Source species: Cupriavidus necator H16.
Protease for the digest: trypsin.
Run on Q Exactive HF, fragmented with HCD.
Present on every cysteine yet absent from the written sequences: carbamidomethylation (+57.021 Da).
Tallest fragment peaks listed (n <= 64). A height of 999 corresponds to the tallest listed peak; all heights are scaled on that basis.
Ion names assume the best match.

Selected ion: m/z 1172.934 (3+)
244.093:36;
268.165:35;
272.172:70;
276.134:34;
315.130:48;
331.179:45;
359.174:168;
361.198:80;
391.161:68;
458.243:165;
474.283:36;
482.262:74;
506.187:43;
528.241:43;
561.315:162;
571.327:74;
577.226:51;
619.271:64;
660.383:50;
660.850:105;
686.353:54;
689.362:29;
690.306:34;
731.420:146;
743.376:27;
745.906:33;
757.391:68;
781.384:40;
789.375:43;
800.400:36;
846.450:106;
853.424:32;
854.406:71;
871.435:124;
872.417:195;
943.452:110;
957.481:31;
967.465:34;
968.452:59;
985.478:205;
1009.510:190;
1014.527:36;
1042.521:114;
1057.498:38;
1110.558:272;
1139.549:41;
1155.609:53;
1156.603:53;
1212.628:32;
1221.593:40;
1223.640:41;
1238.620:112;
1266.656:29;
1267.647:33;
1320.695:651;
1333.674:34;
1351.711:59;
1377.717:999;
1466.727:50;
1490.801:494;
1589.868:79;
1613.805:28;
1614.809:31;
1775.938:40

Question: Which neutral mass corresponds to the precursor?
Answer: 3515.780 Da, found by subtracting 1.00728 from the m/z and multiplying the difference by 3.

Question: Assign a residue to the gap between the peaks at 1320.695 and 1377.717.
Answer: Gap of 57.022 observed, consistent with residue mass 57.021 for glycine (G).

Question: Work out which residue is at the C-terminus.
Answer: Arginine, symbol R.

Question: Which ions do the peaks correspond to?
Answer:
ion	m/z
y2 +WR	361.198
y3 +L	474.283
y4 +S	561.315
y5 +V	660.383
y6 +A	731.420
y7 +D	846.450
y8 +Y	1009.510
y9 +T	1110.558
y10 +I	1223.640
y11 +P	1320.695
y11^2	660.850
y12 +G	1377.717
y12^2	689.362
y13 +I	1490.801
y13^2	745.906
y14 +V	1589.868
y16 +DA	1775.938
y23^2	1266.656
b3 +NLM	359.174
b4 +V	458.243
b5 +L	571.327
b6 +D	686.353
b7 +G	743.376
b8 +G	800.400
b9 +A	871.435
b10 +N	985.478
b12 +PG	1139.549
b13 +V	1238.620
b14 +L	1351.711
b15 +D	1466.727
b16 +F	1613.805
b9-H2O	853.424
b9-NH3	854.406
b10-H2O	967.465
b10-NH3	968.452
b13-NH3	1221.593
a3	331.179
a10	957.481
internal QD	244.093
internal IGP	268.165
internal FQ	276.134
internal QDA	315.130
internal DFQ	391.161
internal PGVLD	482.262
internal DFQD	506.187
b16 13C	1614.809

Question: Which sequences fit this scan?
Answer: NLMVLDGGANPGVLDFQDAVIGPITYDAVSLWR [firm]

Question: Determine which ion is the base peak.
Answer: What appears at m/z 1377.717 is y12, namely the last 12 residues (GPITYDAVSLWR), charge 1+.